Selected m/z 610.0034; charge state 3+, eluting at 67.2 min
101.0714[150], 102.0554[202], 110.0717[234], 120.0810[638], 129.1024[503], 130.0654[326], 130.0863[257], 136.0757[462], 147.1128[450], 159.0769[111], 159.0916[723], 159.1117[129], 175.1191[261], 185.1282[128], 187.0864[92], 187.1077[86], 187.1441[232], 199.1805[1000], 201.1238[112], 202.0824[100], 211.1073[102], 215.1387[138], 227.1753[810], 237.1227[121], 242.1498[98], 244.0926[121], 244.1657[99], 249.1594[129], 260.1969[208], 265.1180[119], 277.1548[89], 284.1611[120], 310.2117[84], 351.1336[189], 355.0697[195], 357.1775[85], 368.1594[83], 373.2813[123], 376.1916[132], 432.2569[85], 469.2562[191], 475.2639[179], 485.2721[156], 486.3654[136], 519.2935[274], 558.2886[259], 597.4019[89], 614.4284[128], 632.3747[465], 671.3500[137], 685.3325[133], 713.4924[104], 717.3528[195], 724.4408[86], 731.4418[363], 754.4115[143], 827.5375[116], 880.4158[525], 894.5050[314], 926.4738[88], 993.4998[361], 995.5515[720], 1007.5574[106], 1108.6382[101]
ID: KNELWSNENVQLLIK (0.99)
Modifications: none; Chemical formula: C82H134N22O25; Monoisotopic mass: 1826.9890 Da; From protein: LD23875p (Dmel\CG10565, Q9VP77); Protein's organism: Drosophila melanogaster; Neutral mass: 1826.988 Da
Explained peaks: 101.0714 is immonium Q, 102.0554 is immonium E, 129.1024 is y(1)-H2O, 130.0863 is y(1)-NH3, 147.1128 is y(1), 159.0916 is immonium W, 187.1441 is y(3)++, 260.1969 is y(2), 373.2813 is y(3), 485.2721 is b(4), 486.3654 is y(4), 597.4019 is y(5)-NH3, 614.4284 is y(5), 671.3500 is b(5), 713.4924 is y(6), 827.5375 is y(7)

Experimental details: Sample source (organism): Drosophila melanogaster. Protease: trypsin. Acquired on Q Exactive with HCD.